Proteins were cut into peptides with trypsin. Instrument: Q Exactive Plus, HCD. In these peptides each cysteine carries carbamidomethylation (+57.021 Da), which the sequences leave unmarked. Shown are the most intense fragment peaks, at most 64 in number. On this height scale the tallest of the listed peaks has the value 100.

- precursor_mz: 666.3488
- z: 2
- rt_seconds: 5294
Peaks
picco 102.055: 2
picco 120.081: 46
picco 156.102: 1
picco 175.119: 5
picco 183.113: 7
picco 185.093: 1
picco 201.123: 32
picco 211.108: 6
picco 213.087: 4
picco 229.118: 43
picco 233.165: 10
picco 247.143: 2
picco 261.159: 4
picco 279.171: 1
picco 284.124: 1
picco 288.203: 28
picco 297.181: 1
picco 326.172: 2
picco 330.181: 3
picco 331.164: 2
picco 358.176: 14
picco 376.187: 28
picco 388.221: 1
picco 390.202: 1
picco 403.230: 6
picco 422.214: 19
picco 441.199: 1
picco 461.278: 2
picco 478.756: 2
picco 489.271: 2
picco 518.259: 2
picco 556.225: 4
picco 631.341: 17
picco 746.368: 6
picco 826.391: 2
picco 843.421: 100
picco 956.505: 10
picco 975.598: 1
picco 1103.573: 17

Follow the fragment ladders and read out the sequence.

Precursor m/z 666.3488 at 2+ works out to 1330.683 Da neutral mass.

y ions: C-terminus first, starting mass water plus a proton (19.018):
y1 175.119: +156.101 = R
y2 288.203: +113.084 = L/I
y3 403.230: +115.027 = D
y4 518.259: +115.029 = D
y5 631.341: +113.082 = L/I
y6 746.368: +115.027 = D
y7 843.421: +97.053 = P
y8 956.505: +113.084 = L/I
y9 1103.573: +147.068 = F
What is left from the last y ion to MH+: 228.12 = perhaps D + L/I, or E + V (order unknown)

b series, N-terminal residue first, counted from a proton (1.007):
b2 229.118: +228.111 = perhaps D + L/I, or E + V, or M + P (order unknown)
b3 376.187: +147.069 = F
b4 489.271: +113.084 = L/I

Combined: [228.111 Da]FLPDLDDLR. These steps give only the mass of each gap. L = Leu or Ile.

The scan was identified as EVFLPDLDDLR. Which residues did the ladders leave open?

EV accounts for the 228.111 gap (calc. 228.111).
Calculated mass 1330.677 Da; observed 1330.683 Da.

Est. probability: 99%
Peak identities: 843.421 (y7) | 120.081 (imm F) | 229.118 (b2) | 201.123 (a2) | 376.187 (b3) | 288.203 (y2) | 422.214 (y7++) | 1103.573 (y9) | 631.341 (y5) | 358.176 (b3-H2O) | 956.505 (y8) | 233.165 (internal FL-CO) | 403.230 (y3) | 746.368 (y6) | 211.108 (b2-H2O) | 175.119 (y1) | 556.225 (internal PDLDD) | 213.087 (internal PD) | 261.159 (internal FL) | 102.055 (a1) | 461.278 (a4) | 478.756 (y8++) | 826.391 (y7-NH3) | 247.143 (internal VF) | 326.172 (internal LPD) | 518.259 (y4) | 489.271 (b4) | 441.199 (internal PDLD) | 185.093 (internal PD-CO)